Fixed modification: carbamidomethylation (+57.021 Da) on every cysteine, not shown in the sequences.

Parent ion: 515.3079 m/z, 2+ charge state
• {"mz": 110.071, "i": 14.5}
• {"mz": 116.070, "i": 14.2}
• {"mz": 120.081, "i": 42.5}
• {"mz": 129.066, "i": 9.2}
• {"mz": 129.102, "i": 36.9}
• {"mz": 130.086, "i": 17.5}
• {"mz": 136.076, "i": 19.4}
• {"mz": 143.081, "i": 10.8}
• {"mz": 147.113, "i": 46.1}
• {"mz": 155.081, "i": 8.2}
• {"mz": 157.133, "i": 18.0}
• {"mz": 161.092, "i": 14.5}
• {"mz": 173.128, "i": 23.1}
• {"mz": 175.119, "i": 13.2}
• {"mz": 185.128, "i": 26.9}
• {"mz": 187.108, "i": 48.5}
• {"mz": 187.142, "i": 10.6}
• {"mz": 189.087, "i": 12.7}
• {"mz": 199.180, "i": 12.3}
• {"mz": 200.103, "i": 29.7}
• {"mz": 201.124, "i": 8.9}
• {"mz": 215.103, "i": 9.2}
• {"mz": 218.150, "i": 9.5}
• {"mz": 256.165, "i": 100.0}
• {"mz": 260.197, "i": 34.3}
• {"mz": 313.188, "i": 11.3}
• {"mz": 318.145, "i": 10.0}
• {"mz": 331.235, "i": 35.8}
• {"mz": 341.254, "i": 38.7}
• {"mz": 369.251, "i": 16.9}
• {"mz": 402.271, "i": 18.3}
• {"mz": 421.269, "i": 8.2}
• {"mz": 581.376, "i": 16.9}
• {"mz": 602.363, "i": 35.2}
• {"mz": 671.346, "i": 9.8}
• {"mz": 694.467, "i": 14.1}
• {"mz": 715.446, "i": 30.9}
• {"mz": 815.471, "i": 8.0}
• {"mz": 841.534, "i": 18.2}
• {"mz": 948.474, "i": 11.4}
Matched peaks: 147.113 -> y1 +K; 218.150 -> y2 +A; 331.235 -> y3 +L; 581.376 -> y5 +HI; 694.467 -> y6 +L; 841.534 -> y7 +F; 421.269 -> y7++; 189.087 -> b2 +ST; 129.102 -> y1-H2O; 130.086 -> y1-NH3; 201.124 -> y2-NH3; 318.145 -> b3-H2O; 161.092 -> a2; 110.071 -> H immonium; 120.081 -> F immonium
Putative peptide: STFLHILAK, confident, 99%
Formula: C49H80N12O12; Precursor mass error: -0.6 ppm; Intensity explained: 35%; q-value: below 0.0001; Order taken from the database: S1-T2, H5-I6
Likely co-fragmented peptide: GAALITAVGVR/2 at m/z 514.32, with 129.066 -> b2; 175.119 -> y1; 200.103 -> b3; 313.188 -> b4; 602.363 -> y6; 715.446 -> y7

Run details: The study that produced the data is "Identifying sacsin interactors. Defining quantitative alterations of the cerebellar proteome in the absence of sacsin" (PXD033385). The study's record names Homo sapiens and Mus musculus. Experimental condition: strain: C57BL/6; material: cerebellum; genotype: wild type; extract: whole tissue lysate (8 M urea); method: Orbitrap Exploris 480. Cleaved with trypsin. The peptide ions were fragmented by HCD.